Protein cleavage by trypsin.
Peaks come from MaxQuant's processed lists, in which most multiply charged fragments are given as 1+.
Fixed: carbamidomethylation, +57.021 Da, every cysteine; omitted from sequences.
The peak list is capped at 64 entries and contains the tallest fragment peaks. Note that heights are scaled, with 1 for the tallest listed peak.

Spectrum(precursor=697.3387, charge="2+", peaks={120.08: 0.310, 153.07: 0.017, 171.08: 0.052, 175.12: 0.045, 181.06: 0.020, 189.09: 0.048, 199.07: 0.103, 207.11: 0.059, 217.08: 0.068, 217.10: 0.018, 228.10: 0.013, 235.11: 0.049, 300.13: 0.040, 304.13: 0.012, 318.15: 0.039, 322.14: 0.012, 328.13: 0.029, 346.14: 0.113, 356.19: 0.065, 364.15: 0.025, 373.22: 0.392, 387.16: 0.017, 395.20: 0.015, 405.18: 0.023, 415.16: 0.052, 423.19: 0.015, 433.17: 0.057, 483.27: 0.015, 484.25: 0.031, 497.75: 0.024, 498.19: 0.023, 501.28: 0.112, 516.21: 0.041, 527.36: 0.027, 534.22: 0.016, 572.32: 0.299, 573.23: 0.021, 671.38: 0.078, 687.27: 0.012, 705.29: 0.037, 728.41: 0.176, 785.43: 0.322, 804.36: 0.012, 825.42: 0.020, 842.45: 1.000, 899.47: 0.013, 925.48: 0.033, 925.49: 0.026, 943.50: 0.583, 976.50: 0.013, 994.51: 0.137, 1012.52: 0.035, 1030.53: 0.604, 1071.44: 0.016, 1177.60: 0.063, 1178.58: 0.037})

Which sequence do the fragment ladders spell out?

The precursor at m/z 697.3387, charge 2+, has a neutral mass of 1392.663 Da.

Reading the y ions from the C-terminus, with water plus a proton (19.018) as the start:
y1 175.12: +156.10 = R
y3 373.22: +198.10 = a gap that could be P + T
y4 501.28: +128.06 = Q
y5 572.32: +71.04 = A
y6 671.38: +99.06 = V
y7 728.41: +57.03 = G
y8 785.43: +57.02 = G
y9 842.45: +57.02 = G
y10 943.50: +101.05 = T
y11 1030.53: +87.03 = S
y12 1177.60: +147.07 = F
From the last y ion up to MH+: 216.07 = a gap that could be D + T, or E + S

b ladder, read from the N-terminal end, beginning with a proton (1.007):
b2 217.08: +216.07 = a gap that could be D + T, or E + S
b3 364.15: +147.07 = F

So far the sequence reads {216.07}FSTGGGVAQ{198.10}R, with masses in place of the unread parts.

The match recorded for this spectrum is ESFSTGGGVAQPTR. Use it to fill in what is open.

216.07 Da is ES, whose residues add up to 216.075.
198.10 Da is PT, whose residues add up to 198.100.
Total: 1392.663 Da calculated, 1392.663 Da from the precursor.

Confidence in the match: 99%
Peak annotations: 842.45 -> y9; 1030.53 -> y11; 943.50 -> y10; 373.22 -> y3; 785.43 -> y8; 120.08 -> immonium F; 572.32 -> y5; 728.41 -> y7; 346.14 -> b3-H2O; 501.28 -> y4; 199.07 -> b2-H2O; 671.38 -> y6; 217.08 -> b2; 356.19 -> y3-NH3; 1177.60 -> y12; 207.11 -> int(SF-CO); 433.17 -> b4-H2O; 235.11 -> int(SF); 189.09 -> a2; 175.12 -> y1; 705.29 -> b8-H2O; 1012.52 -> y11-H2O; 484.25 -> y4-NH3; 925.49 -> y10-H2O; 364.15 -> b3; 825.42 -> y9-NH3; 217.10 -> int(SF-H2O); 534.22 -> b5-H2O; 483.27 -> y4-H2O; 304.13 -> int(SFS-H2O); 322.14 -> int(SFS); 804.36 -> b9-H2O